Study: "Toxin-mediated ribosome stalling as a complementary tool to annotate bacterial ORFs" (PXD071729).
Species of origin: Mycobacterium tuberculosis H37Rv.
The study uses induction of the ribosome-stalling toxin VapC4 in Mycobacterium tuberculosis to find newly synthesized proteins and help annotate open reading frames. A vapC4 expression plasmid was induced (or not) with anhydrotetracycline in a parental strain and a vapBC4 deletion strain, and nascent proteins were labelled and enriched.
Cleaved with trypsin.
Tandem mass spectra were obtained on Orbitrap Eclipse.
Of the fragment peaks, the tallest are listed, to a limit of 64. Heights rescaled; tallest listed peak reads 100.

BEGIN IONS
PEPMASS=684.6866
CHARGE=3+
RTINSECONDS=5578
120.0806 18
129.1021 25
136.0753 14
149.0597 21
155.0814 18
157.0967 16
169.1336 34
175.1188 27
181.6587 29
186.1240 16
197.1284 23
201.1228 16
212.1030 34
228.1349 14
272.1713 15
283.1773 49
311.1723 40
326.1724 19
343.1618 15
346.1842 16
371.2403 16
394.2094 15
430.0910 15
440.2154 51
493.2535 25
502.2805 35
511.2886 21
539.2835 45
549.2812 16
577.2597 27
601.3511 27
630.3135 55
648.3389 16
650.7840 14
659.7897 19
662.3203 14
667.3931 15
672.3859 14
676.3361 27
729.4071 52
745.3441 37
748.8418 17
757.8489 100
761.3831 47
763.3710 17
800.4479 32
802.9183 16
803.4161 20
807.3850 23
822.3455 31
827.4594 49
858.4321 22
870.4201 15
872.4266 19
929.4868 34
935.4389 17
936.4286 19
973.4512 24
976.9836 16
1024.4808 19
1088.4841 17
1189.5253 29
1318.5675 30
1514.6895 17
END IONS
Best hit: VGAGYGPGHDLVEAGAVMVPR (probable)
Modifications: none | Formula: C90H142N26O27S | Error: +5.9 ppm | Share of listed intensity explained: 28% | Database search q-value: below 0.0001 | Species: Mycobacterium tuberculosis | Residues the ladder does not order: G4-Y5, G6-L11
Fragment annotation: 729.4071 is y7 | 502.2805 is y4 | 212.1030 is internal-GPG | 929.4868 is y9 | 800.4479 is y8 | 601.3511 is y5 | 175.1188 is y1 | 129.1021 is a2 | 803.4161 is y16(2+) 13C | 1024.4808 is b11 | 802.9183 is y16(2+) | 371.2403 is y3 | 186.1240 is y3(2+) | 976.9836 is y20(2+) | 157.0967 is b2 | 272.1713 is y2 | 672.3859 is y6 | 136.0753 is immonium Y | 662.3203 is b14(2+) | 228.1349 is b3